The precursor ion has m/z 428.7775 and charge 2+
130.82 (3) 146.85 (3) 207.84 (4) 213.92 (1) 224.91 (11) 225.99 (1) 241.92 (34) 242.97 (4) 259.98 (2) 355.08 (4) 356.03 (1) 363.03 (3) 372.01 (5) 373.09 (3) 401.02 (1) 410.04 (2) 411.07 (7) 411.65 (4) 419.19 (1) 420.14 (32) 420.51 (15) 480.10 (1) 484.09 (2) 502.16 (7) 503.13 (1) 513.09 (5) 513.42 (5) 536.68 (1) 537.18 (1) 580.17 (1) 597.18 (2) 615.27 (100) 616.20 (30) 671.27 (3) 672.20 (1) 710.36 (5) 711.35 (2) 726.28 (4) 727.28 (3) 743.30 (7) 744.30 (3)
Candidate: LQLELLK, 0.99
Modifications: none
Chemical formula: C40H73N9O11
Monoisotopic mass: 855.5430 Da
Intensity explained: 71%
Annotated peaks:
- y1, 146.85
- b2-NH3, 224.91
- b2, 241.92
- y6²⁺, 372.01
- y3, 373.09
- prec-NH3²⁺, 420.51
- y4, 502.16
- y4 M+1, 503.13
- b5, 597.18
- y5, 615.27
- y5 M+1, 616.20
- b6, 710.36
- b6 M+1, 711.35
- y6-NH3, 726.28
- y6, 743.30
- y6 M+1, 744.30

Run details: The sample was taken from Rhizobium cf. leguminosarum. The sample: material: whole cell lysate; treatment: sulfoquinovose. For digestion, trypsin was used. Which instrument and fragmentation? LTQ Orbitrap Elite and CID. Fragment masses are of low resolution, good to about 0.5 m/z.